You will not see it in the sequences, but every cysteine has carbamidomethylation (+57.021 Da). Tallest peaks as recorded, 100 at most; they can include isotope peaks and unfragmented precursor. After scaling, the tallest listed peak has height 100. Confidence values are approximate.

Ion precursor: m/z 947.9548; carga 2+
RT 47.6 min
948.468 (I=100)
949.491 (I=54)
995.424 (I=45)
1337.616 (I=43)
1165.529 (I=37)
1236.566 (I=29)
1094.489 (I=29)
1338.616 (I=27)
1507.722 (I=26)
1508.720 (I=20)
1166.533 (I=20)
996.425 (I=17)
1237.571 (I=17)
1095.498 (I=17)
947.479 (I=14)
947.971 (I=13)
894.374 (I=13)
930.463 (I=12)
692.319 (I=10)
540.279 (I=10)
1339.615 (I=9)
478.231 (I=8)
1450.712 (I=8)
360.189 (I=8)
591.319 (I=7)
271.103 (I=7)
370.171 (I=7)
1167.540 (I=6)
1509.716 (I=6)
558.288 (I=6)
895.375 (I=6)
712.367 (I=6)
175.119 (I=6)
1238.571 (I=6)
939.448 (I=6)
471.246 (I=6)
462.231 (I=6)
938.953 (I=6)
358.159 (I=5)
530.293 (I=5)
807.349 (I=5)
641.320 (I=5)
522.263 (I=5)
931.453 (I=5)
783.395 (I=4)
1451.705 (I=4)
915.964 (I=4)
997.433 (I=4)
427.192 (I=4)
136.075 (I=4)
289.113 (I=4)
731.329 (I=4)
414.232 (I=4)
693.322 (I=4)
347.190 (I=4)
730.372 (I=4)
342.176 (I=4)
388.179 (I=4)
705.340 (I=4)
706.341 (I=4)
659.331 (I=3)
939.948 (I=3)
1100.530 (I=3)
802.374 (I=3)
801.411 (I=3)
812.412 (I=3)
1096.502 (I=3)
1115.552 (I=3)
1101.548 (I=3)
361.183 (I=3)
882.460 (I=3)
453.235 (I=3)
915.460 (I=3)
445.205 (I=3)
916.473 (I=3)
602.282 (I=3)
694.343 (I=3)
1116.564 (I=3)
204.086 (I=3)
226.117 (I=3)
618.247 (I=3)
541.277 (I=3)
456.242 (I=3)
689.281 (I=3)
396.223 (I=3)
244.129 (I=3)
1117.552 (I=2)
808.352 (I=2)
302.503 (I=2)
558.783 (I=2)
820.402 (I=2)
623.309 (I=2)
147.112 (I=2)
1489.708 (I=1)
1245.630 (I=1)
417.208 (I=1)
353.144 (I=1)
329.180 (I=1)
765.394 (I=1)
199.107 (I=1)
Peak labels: y1+ +R = 175.119 | y3+ +GE = 361.183 | y4+ +T = 462.231 | y6+ +TE = 692.319 | y7+ +D = 807.349 | y8+ +S = 894.374 | y9+ +T = 995.424 | y10+ +V = 1094.489 | y11+ +A = 1165.529 | y12+ +A = 1236.566 | y13+ +T = 1337.616 | y14+ +L = 1450.712 | y15+ +G = 1507.722 | b4+ = 289.113 | b5+ +V = 388.179 | b6+ +G = 445.205 | b7+ +L = 558.288 | b8+ +T = 659.331 | b9+ +A = 730.372 | b10+ +A = 801.411 | y15-H2O+ = 1489.708 | b4-H2O+ = 271.103 | b5-H2O+ = 370.171 | b6-H2O+ = 427.192 | b7-H2O+ = 540.279 | b8-H2O+ = 641.320 | b9-H2O+ = 712.367 | b10-H2O+ = 783.395 | b11-H2O+ = 882.460 | a5+ = 360.189 | a6+ = 417.208 | a7+ = 530.293 | prec-H2O++ = 938.953 | int SGV-H2O = 226.117 | int SGV = 244.129 | b7-H2O+ iso1 = 541.277 | y6+ iso1 = 693.322 | y7+ iso1 = 808.352 | y8+ iso1 = 895.375 | prec-H2O++ iso1 = 939.448 | prec-H2O++ iso2 = 939.948 | y9+ iso1 = 996.425 | y9+ iso2 = 997.433 | y10+ iso1 = 1095.498 | y10+ iso2 = 1096.502 | y11+ iso1 = 1166.533 | y11+ iso2 = 1167.540 | y12+ iso1 = 1237.571 | y12+ iso2 = 1238.571 | y13+ iso1 = 1338.616 | y13+ iso2 = 1339.615 | y14+ iso1 = 1451.705 | y15+ iso1 = 1508.720 | y15+ iso2 = 1509.716
Top candidate: GSSGVGLTAAVTSDTETGER (confidence 0.99)
PTMs: none
Monoisotopic mass: 1893.8916 Da
Share of listed intensity explained: 63%
Backbone bonds with an ion: 14 of 19
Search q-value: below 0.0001
Source protein: DNA replication licensing factor MCM3 (100115910, A0A7M7G1V1)
Order taken from the database: G1-G4, T15-E16, G18-E19

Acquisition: The sample was obtained from Nasonia vitripennis. The proteins underwent trypsin digestion. The spectra were recorded on Q Exactive HF.